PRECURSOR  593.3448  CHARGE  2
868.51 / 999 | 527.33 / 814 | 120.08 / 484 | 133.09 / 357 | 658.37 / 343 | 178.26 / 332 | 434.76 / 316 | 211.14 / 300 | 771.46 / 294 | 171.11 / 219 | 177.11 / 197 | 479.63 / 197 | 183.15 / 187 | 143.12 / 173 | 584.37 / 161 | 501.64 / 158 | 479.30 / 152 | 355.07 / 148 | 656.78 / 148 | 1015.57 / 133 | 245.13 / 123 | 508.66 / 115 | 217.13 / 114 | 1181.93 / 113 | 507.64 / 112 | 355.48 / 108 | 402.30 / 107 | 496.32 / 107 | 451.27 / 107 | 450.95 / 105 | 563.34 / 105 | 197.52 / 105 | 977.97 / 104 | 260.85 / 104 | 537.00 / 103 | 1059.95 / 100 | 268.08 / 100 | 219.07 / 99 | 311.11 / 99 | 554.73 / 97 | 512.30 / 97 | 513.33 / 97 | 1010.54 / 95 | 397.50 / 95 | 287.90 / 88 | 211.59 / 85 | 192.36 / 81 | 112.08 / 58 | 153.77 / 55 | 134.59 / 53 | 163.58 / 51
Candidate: AVFPLMPVVGR
Assignment confidence: near certain, 99%
Calculated mass: 1184.6740 Da | Error: +0.9 ppm | Share of listed intensity explained: 48% | Backbone bonds with an ion: 5 of 10 | From protein: GPI ethanolamine phosphate transferase 1 (PIGN, O95427) | Organism: Homo sapiens | Precursor neutral mass: 1184.675 Da | Stretches of unproven order: A1-V2, P7-R11
Fragment ions: 868.51 y8+, 527.33 y5+, 120.08 imm F, 658.37 y6+, 434.76 y8++, 211.14 int PL, 771.46 y7+, 171.11 b2+, 183.15 int PL-CO, 143.12 a2+, 245.13 int FP, 217.13 int FP-CO

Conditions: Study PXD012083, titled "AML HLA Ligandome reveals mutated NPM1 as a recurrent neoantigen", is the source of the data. Sample source (organism): Homo sapiens. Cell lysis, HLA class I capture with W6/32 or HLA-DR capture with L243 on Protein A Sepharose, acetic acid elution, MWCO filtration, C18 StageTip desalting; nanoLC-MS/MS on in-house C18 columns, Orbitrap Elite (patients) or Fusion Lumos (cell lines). Experimental condition: clinical group: acute myeloid leukemia; extract: HLA-bound peptides (immunoprecipitation). Protease: none. Fragmentation method: HCD.